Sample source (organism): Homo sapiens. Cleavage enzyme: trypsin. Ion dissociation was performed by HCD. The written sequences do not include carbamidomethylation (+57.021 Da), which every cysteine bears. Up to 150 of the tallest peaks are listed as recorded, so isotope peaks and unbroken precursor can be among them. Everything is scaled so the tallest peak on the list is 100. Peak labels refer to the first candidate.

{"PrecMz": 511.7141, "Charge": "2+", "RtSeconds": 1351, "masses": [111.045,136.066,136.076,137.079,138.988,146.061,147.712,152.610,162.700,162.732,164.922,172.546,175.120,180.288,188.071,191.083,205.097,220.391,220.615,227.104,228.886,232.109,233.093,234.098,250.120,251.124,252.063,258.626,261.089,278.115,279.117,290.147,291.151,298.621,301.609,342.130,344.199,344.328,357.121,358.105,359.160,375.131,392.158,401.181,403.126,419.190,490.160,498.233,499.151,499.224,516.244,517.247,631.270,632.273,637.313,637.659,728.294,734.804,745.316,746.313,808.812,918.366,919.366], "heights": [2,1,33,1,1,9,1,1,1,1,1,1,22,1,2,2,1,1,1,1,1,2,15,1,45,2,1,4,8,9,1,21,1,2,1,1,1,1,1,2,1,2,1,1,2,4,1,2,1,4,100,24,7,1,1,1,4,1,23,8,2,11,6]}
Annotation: 175.120 -> y1, 290.147 -> y2, 419.190 -> y3, 516.244 -> y4, 258.626 -> y4++, 631.270 -> y5, 745.316 -> y6, 278.115 -> b2, 392.158 -> b3, 401.181 -> y3-H2O, 498.233 -> y4-H2O, 728.294 -> y6-NH3, 261.089 -> b2-NH3, 375.131 -> b3-NH3, 490.160 -> b4-NH3, 250.120 -> a2, 227.104 -> PE internal, 342.130 -> DPE internal, 136.076 -> imm Y, 137.079 -> imm Y isotope, 251.124 -> a2 isotope, 279.117 -> b2 isotope, 291.151 -> y2 isotope, 517.247 -> y4 isotope, 632.273 -> y5 isotope, 746.313 -> y6 isotope
Peptide call: NYNDPEDR (0.99)
Chemical formula: C41H59N13O18
Theoretical neutral mass: 1021.4101 Da
Error: +3.5 ppm
Share of listed intensity explained: 79%
Bonds covered: 6 of 7